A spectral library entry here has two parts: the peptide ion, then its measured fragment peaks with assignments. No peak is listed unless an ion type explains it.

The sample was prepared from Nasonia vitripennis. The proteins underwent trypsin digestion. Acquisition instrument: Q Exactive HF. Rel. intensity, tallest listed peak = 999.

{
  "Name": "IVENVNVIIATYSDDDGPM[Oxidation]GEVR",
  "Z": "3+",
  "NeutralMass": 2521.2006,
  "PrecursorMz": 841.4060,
  "ms2": {"175.119": [358, "y1"], "185.128": [169, "int IA"], "185.164": [538, "a2"], "213.159": [434, "b2"], "214.118": [190, "int NV"], "237.123": [216, "int TY-CO"], "265.117": [94, "int TY"], "274.186": [402, "y2"], "327.202": [132, "int NVI"], "343.160": [97, "int VEN"], "352.672": [198, "y6++"], "403.230": [93, "y3"], "426.268": [89, "int VNVI"], "427.228": [117, "int NVNV"], "456.244": [119, "b4"], "460.251": [414, "y4"], "555.312": [240, "b5"], "652.331": [174, "b6-NH3"], "669.354": [389, "b6"], "697.360": [412, "y7-CH4SO"], "704.338": [297, "y6"], "751.399": [346, "b7-NH3"], "761.360": [970, "y7"], "768.423": [792, "b7"], "812.388": [161, "y8-CH4SO"], "864.480": [280, "b8-NH3"], "876.381": [466, "y8"], "881.508": [633, "b8"], "927.416": [124, "y9-CH4SO"], "977.558": [100, "b9-NH3"], "991.412": [379, "y9"], "994.594": [162, "b9"], "1042.435": [234, "y10-CH4SO"], "1106.434": [527, "y10"], "1129.474": [471, "y11-CH4SO"], "1175.460": [166, "y11-H2O"], "1193.469": [999, "y11"], "1292.536": [192, "y12-CH4SO"], "1338.531": [92, "y12-H2O"], "1356.537": [381, "y12"], "1393.582": [123, "y13-CH4SO"], "1439.567": [93, "y13-H2O"], "1457.568": [195, "y13"], "1510.608": [120, "y14-H2O"], "1528.618": [214, "y14"]}
}
Reliability: high, 99%